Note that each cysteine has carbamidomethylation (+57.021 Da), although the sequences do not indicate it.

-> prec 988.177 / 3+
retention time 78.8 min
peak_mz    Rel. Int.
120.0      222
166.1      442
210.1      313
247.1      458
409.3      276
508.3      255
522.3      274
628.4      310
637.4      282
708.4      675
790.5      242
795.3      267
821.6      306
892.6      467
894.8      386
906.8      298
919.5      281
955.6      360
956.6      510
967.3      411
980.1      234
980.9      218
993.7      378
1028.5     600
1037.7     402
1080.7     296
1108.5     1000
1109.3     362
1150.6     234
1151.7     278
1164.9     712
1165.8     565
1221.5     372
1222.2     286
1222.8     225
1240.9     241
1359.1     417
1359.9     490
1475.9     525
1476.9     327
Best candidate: VM[Oxidation]FQLLCGGSQHPFGHLGPPASPLVTAK
ID confidence: fairly confident, 90%
Formula: C134H208N36O36S2 | Bond coverage: 9 of 27 | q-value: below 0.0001 | From protein: Rhoptry kinase family protein ROP26 (Incomplete catalytic triad) (ROP26, A0A125YSW0) | Stretches of unproven order: V1-M2, F3-Q4, G8-H12, P13-H16, G18-S22, P23-K28
What each peak is: y22(2+) (1108.5), y23(2+) (1164.9), y21(2+) (1028.5), b2 (247.1), y26(2+) (1359.1), y11 (1037.7), y24(2+) (1221.5), y6 (628.4), b16(2+) (906.8), b4 (522.3), y16(2+) (795.3), y12 (1150.6), Imm-F (120.0)

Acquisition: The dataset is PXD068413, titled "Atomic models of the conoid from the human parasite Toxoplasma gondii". The sample was obtained from Toxoplasma gondii. The proteins underwent trypsin digestion. Mass spectrometer: Orbitrap Eclipse. Low-resolution MS/MS; allow 0.5 m/z on fragment masses.